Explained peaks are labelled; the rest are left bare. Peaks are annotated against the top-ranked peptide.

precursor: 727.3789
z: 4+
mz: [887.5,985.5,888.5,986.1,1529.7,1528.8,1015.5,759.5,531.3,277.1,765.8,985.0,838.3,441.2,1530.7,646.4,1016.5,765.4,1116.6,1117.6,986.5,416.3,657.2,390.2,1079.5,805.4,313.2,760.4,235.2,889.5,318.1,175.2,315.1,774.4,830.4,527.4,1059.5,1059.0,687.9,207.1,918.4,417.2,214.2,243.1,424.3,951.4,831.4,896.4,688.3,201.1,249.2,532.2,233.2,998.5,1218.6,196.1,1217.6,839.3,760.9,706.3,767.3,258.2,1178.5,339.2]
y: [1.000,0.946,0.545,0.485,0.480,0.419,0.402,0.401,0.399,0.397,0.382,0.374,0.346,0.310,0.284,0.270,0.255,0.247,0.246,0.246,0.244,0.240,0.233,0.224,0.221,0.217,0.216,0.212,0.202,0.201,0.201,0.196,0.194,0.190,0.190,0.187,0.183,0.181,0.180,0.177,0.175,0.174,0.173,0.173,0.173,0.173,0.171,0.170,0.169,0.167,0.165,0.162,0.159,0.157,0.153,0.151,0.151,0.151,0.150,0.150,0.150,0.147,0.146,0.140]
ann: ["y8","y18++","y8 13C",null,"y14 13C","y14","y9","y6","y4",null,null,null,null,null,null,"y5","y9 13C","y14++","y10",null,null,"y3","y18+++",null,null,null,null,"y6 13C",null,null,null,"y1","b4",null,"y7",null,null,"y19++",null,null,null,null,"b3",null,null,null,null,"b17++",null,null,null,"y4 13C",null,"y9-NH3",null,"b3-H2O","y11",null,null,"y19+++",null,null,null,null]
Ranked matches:
1) GGVTSFLEM[+15.9949]PNTKPLTTTQGALDDKLR (0.99)
Precursor error: +0.3 ppm
Matched intensity: 50%
Measured neutral mass: 2905.486 Da

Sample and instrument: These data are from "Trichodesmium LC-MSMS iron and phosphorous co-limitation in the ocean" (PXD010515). The sample originates from Trichodesmium erythraeum IMS101. The proteins had been digested by trypsin. Recorded on Orbitrap Fusion. Fragment tolerance: 0.5 m/z.